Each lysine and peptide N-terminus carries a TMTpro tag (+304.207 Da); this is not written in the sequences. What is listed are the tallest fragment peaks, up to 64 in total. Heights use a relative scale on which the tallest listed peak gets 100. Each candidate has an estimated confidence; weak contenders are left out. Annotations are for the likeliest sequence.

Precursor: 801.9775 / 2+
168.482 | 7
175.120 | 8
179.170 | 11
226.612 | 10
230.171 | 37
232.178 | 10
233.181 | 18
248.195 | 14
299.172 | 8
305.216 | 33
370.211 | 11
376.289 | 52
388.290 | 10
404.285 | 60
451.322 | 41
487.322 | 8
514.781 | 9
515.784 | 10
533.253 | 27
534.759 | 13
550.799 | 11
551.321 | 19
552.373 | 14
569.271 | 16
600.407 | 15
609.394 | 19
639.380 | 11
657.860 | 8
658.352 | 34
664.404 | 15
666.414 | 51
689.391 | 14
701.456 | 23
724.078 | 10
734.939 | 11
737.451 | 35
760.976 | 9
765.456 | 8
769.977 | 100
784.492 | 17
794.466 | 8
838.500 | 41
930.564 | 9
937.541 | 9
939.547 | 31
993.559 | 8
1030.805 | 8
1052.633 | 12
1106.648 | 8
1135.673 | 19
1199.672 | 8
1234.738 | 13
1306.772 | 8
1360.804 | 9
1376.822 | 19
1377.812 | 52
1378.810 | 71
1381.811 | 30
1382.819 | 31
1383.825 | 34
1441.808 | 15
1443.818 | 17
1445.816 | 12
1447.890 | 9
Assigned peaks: y(1) at 451.322 | y(2) at 552.373 | y(3) at 609.394 | y(4) at 666.414 | y(5) at 737.451 | y(6) at 838.500 | y(7) at 939.547 | y(8) at 1052.633 | y(9) at 1199.672 | b(1) at 404.285 | b(2) at 551.321 | b(3) at 664.404 | b(4) at 765.456 | b(6) at 937.541 | y(9)-CH4SO at 1135.673 | b(2)-CH4SO at 487.322 | b(3)-CH4SO at 600.407 | b(4)-CH4SO at 701.456 | b(7)-CH4SO at 930.564 | a(1) at 376.289 | p-CH4SO(2+) at 769.977 | whole tag at 305.216
Possible peptides:
- VM[+15.9949]LTTAGGTK: 0.99
Modified residues: oxidation on M2
Error: +6.0 ppm
Explained intensity: 47%
Bonds covered: 9 of 9
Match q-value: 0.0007
Protein: Unconventional myosin-VI (Myo6, Q64331)
Taxon: Mus musculus
Measured neutral mass: 1601.940 Da
Residues the ladder does not order: none

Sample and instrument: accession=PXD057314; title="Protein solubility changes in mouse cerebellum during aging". Sample: Mus musculus. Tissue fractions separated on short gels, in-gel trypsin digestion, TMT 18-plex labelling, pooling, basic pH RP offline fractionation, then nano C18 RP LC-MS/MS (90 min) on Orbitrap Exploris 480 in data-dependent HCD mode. Sample details: run type: fraction series; material: cerebellum; fraction: 30. Protease: trypsin. Instrument: Orbitrap Exploris 480 (fragmentation by HCD).